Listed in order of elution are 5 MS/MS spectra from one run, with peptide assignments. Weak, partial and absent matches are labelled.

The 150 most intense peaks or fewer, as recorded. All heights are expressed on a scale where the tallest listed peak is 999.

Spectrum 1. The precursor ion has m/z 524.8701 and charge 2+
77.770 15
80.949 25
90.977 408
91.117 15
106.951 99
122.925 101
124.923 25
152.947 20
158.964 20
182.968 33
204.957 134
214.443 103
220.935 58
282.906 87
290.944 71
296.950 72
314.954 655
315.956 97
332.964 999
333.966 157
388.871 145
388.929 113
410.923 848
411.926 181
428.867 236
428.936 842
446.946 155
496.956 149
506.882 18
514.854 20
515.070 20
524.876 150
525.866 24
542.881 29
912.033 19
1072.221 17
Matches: unidentified

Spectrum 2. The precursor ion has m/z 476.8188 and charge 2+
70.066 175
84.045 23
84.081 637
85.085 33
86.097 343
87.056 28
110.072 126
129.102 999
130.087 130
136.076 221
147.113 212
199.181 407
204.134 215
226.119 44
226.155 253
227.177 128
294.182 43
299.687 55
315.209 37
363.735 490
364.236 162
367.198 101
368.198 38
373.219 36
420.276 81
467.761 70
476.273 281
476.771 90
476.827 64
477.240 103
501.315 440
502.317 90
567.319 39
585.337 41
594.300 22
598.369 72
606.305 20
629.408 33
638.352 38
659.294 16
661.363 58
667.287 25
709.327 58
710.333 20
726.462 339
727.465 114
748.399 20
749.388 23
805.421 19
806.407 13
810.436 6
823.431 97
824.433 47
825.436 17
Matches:
  ILPKPTRK - 90%
Formula: C44H81N13O10 | Calculated mass: 951.6229 Da | Order taken from the database: P5-R7
Peak identities: [(147.113, "y1+"), (501.315, "y4+"), (629.408, "y5+"), (315.209, "y5++"), (726.462, "y6+"), (363.735, "y6++"), (420.276, "y7++"), (227.177, "b2+"), (129.102, "y1-H2O+"), (130.087, "y1-NH3+"), (199.181, "a2+"), (226.155, "internal-PK"), (70.066, "P immonium"), (84.081, "K-NH3 immonium"), (86.097, "L/I immonium"), (85.085, "K-NH3 immonium M+1"), (364.236, "y6++ M+1"), (502.317, "y4+ M+1"), (727.465, "y6+ M+1")]
Likely interfering peptide: KGQASLYGK [z=2] - y2+ 204.134, y3+ 367.198, b6+ 585.337, y6+ 638.352, b7+ 748.399, b8+ 805.421, y8+ 823.431

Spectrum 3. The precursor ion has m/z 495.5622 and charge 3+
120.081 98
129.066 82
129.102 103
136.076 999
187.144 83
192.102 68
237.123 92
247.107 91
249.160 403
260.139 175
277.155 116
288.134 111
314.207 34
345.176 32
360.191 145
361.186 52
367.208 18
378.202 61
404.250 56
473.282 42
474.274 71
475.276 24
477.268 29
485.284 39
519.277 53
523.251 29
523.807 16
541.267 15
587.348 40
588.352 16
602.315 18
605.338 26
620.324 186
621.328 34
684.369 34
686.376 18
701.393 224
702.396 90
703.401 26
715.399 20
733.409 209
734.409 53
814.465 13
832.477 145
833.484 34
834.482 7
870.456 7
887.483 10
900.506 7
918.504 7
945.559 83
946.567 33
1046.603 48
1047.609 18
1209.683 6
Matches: none found
Seems to contain ions of: YLYTLVITDKEK [z=3] - b2+ 277.155, y3+ 404.250, y4+ 519.277, b4+ 541.267, y5+ 620.324, y6+ 733.409, y7+ 832.477, y8+ 945.559, y9+ 1046.603

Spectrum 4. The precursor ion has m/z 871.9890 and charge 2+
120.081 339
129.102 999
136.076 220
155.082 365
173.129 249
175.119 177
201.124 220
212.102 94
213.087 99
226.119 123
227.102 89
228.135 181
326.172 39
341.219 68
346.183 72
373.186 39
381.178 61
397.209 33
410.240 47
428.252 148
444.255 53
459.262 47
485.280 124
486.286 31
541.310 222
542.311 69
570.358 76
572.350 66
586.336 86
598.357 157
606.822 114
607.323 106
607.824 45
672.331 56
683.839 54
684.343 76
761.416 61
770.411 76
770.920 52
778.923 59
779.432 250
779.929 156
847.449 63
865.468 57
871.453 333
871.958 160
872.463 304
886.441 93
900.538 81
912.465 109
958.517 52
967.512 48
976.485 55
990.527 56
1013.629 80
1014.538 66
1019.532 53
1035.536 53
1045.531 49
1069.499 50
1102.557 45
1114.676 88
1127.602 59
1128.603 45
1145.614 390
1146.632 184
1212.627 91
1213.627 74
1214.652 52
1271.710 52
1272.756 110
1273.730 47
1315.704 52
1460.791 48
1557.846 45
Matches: unidentified

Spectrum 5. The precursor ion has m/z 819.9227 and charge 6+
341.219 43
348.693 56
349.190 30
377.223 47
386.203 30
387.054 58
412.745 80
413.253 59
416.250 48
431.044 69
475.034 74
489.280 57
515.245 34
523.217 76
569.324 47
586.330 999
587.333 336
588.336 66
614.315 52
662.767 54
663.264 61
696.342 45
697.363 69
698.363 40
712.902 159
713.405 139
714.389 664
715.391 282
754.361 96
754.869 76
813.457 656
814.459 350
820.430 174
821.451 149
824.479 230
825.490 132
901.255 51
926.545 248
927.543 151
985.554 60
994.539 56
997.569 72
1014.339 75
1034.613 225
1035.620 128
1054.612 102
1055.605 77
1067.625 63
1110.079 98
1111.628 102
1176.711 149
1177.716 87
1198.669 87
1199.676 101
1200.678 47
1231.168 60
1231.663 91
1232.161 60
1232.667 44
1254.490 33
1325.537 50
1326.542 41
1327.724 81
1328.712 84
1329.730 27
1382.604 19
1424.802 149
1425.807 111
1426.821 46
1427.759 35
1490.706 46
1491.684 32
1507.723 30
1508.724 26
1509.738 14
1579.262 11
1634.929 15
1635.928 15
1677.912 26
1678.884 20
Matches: unidentified

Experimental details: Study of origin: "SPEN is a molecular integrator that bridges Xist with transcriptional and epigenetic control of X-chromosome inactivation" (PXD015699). The sample under study is from Mus musculus. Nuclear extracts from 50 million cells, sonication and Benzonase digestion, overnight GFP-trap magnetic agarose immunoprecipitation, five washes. Sample details: material: nuclear extract; extract: GFP-trap immunoprecipitate. The peptides result from digestion with trypsin. Spectra from Q Exactive HF-X, fragmentation method HCD.